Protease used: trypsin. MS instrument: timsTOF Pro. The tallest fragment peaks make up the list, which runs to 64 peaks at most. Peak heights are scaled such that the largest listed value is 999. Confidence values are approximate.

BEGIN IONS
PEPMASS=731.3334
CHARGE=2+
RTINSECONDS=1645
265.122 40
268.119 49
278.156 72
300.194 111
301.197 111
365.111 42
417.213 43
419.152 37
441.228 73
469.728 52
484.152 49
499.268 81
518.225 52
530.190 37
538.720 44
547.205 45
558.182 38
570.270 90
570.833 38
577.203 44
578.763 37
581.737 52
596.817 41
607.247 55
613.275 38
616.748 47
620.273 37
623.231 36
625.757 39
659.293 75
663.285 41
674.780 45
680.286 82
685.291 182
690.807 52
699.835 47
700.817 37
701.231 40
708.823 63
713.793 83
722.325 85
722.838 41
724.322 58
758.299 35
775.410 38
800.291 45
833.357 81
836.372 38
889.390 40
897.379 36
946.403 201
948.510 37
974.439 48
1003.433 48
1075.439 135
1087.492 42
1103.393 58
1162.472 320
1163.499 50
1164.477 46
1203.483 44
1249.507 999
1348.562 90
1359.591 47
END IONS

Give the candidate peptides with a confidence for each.
* LVSSENFDEYMK, 99%

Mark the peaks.
278.156 y2
570.270 y4
685.291 y5
946.403 y7
1075.439 y8
1162.472 y9
581.737 y9^2
1249.507 y10
1348.562 y11
674.780 y11^2
300.194 b3
616.748 y10-NH3^2
613.275 b6-NH3
1003.433 b9-H2O
722.325 prec-H2O^2

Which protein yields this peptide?
Cytosolic fatty-acid binding proteins domain-containing protein (JEQ12_019411, A0A6P3ECB6), residues 11 to 22; number of other genes with the same peptide: 1.

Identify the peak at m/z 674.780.
The peak at m/z 674.780 is y11^2: the last 11 residues (VSSENFDEYMK), charge 2+.

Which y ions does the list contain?
y2, y4, y5, y7, y8, y9, y10 and y11.

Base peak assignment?
Peak at m/z 1249.507, assigned y10: the last 10 residues (SSENFDEYMK), charge 1+.